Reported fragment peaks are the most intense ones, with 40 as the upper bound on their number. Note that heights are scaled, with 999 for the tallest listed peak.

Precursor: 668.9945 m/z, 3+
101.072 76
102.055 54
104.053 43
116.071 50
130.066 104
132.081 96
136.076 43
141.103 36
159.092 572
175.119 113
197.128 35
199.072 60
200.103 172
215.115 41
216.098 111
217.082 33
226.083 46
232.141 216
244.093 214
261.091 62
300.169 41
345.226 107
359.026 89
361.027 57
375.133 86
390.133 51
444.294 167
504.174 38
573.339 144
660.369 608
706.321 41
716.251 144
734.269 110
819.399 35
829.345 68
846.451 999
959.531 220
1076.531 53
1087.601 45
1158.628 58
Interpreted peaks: {"y1 +R": 175.119, "y2 +G": 232.141, "y3 +L": 345.226, "y4 +V": 444.294, "y5 +E": 573.339, "y6 +S": 660.369, "y7 +W": 846.451, "y8 +I": 959.531, "y9 +Q": 1087.601, "y10 +A": 1158.628, "b2 +NE": 244.093, "b3 +M": 375.133, "b4 +E": 504.174, "b6 +ET": 734.269, "y2-NH3": 215.115, "b2-H2O": 226.083, "b6-H2O": 716.251, "b7-H2O": 829.345, "a2": 216.098, "internal-SE-H2O": 199.072, "internal-AQ": 200.103, "internal-SE": 217.082, "internal-EM": 261.091, "internal-IW": 300.169, "internal-EME": 390.133, "Imm-Q": 101.072, "Imm-E": 102.055, "Imm-M": 104.053, "Imm-W": 159.092}
Leading candidate: NEMEETIAQIWSEVLGR, 0.99
Monoisotopic mass: 2003.9622 Da
Matched intensity: 88%
Backbone bonds with an ion: 14 of 16
Source protein: Surfactin synthase subunit 3 (srfAC, Q08787)
Position in protein: 971-987

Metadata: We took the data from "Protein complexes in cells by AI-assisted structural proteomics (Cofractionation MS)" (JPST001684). The biological source of the sample is Bacillus subtilis subsp. subtilis str. 168. The digest was prepared with trypsin. These spectra were measured on Q Exactive.